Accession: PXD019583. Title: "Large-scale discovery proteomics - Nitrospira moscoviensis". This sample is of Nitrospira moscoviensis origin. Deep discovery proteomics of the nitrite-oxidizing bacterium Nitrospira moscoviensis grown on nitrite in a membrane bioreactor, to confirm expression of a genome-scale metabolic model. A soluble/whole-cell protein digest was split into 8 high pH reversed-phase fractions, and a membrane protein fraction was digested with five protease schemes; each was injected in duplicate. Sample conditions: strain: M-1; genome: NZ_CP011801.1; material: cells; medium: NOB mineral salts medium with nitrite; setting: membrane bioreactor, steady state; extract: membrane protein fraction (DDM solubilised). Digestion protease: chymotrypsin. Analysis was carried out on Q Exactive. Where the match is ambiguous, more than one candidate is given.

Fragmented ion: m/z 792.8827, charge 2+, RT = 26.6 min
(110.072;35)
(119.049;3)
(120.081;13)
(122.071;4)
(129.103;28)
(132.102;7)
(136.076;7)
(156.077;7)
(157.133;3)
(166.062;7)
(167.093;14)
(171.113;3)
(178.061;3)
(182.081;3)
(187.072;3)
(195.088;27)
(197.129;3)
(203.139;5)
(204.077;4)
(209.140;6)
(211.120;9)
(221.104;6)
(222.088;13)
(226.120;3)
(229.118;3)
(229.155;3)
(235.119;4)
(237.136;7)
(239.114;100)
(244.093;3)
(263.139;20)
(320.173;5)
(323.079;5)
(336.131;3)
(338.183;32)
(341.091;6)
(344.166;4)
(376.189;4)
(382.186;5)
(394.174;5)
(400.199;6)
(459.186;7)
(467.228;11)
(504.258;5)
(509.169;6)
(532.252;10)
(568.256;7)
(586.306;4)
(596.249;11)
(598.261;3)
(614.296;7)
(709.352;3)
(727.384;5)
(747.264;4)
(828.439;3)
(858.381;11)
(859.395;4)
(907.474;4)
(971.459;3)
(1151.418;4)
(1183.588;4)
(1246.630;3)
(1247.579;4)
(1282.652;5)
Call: THVEFLPVM[+15.9949]DHPF
Assignment confidence: 99%
Elemental formula: C74H105N17O20S; Protein match: 1,4-alpha-glucan branching enzyme GlgB (glgB, A0A0K2GH17); Protein positions: 199-211; Precursor neutral mass: 1583.751 Da; Residues the ladder does not order: T1-H2, P7-D10, P12-F13
Fragment matches:
(110.072;35) = immonium H
(119.049;3) = unassigned
(120.081;13) = immonium F
(122.071;4) = unassigned
(129.103;28) = unassigned
(132.102;7) = unassigned
(136.076;7) = unassigned
(156.077;7) = unassigned
(157.133;3) = unassigned
(166.062;7) = unassigned
(167.093;14) = unassigned
(171.113;3) = unassigned
(178.061;3) = unassigned
(182.081;3) = unassigned
(187.072;3) = unassigned
(195.088;27) = unassigned
(197.129;3) = int PV
(203.139;5) = unassigned
(204.077;4) = unassigned
(209.140;6) = int HV-CO
(211.120;9) = a2
(221.104;6) = b2-H2O
(222.088;13) = unassigned
(226.120;3) = unassigned
(229.118;3) = int VE
(229.155;3) = unassigned
(235.119;4) = int HP
(237.136;7) = int HV
(239.114;100) = b2
(244.093;3) = unassigned
(263.139;20) = y2
(320.173;5) = b3-H2O
(323.079;5) = unassigned
(336.131;3) = unassigned
(338.183;32) = b3
(341.091;6) = unassigned
(344.166;4) = int PVM[+15.9949]
(376.189;4) = int VEF
(382.186;5) = y3-H2O
(394.174;5) = unassigned
(400.199;6) = y3
(459.186;7) = unassigned
(467.228;11) = b4
(504.258;5) = unassigned
(509.169;6) = unassigned
(532.252;10) = unassigned
(568.256;7) = unassigned
(586.306;4) = unassigned
(596.249;11) = int PVM[+15.9949]DH
(598.261;3) = y5-CH4SO
(614.296;7) = b5
(709.352;3) = unassigned
(727.384;5) = b6
(747.264;4) = unassigned
(828.439;3) = unassigned
(858.381;11) = y7
(859.395;4) = unassigned
(907.474;4) = y8-CH4SO
(971.459;3) = y8
(1151.418;4) = unassigned
(1183.588;4) = y10-CH4SO
(1246.630;3) = unassigned
(1247.579;4) = y10
(1282.652;5) = y11-CH4SO